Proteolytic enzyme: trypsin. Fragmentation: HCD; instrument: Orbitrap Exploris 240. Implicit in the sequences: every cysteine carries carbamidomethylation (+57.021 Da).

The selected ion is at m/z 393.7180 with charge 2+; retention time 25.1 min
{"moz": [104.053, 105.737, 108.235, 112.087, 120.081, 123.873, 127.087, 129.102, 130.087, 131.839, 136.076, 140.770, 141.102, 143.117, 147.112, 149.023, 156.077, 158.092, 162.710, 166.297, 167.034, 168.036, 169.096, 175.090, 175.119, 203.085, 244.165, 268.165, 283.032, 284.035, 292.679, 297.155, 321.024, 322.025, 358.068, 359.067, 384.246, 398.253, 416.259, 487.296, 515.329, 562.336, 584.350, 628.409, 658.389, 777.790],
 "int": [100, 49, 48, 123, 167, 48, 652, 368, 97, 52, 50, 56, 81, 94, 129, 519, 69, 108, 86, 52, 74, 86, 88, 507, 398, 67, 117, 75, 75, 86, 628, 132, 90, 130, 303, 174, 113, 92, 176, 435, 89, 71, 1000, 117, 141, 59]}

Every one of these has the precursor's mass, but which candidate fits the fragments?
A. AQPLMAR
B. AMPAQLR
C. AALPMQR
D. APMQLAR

(B)

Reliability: 0.90
Interpreted peaks:
mz,ion
104.053,immonium M
112.087,immonium R-NH3
141.102,internal PA-CO
158.092,y1-NH3
169.096,internal PA
175.090,a2
175.119,y1
203.085,b2
292.679,y5 2+
297.155,internal PAQ
398.253,y3-H2O
416.259,y3
487.296,y4
584.350,y5